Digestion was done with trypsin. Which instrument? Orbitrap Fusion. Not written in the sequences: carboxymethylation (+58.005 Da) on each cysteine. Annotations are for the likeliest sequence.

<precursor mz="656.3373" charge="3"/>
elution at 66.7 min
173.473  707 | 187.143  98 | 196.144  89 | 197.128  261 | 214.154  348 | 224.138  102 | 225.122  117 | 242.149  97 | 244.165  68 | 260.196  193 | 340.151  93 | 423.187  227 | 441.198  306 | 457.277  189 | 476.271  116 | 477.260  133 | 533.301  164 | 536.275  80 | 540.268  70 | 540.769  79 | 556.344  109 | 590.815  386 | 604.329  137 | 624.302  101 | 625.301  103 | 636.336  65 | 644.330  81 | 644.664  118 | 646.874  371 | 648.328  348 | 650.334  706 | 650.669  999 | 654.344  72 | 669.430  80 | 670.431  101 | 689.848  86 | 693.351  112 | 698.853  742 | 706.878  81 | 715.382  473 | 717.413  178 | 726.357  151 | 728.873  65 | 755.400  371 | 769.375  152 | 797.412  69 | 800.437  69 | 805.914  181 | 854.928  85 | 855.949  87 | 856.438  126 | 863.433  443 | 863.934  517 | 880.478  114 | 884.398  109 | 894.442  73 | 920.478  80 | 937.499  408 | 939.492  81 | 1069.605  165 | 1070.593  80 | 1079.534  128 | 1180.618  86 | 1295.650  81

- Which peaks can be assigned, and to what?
  y2 +LK at 260.20, y4 +SE at 476.27, y5 +Q at 604.33, y6 +L at 717.41, y7 +Y at 880.48, y8 +G at 937.50, y9^2 +K at 533.30, y10 +D at 1180.62, y10^2 at 590.82, y11 +N[Deamidated] at 1295.65, y11^2 at 648.33, y12^2 +T at 698.85, y13^2 +L at 755.40, y14^2 +T at 805.91, y15^2 +D at 863.43, b2 +QL at 242.15, y8-NH3 at 920.48, y12-H2O^2 at 689.85, y14-NH3^2 at 797.41, b2-H2O at 224.14, b2-NH3 at 225.12, b3-NH3 at 340.15, b4-NH3 at 441.20, b6-H2O at 654.34, b7-H2O at 769.38, b8-H2O at 884.40, a2 at 214.15, precursor-H2O^3 at 650.33, precursor-NH3^3 at 650.67, y15^2 iso1 at 863.93

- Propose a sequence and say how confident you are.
  QLDTLTN[Deamidated]DKGYLQSELK - secure

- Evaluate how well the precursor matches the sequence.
  The theoretical value, m/z 656.3371, yields a relative error of +0.3 ppm.

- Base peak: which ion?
  At m/z 650.669 the ion is precursor-NH3^3, which denotes the whole peptide after loss of ammonia.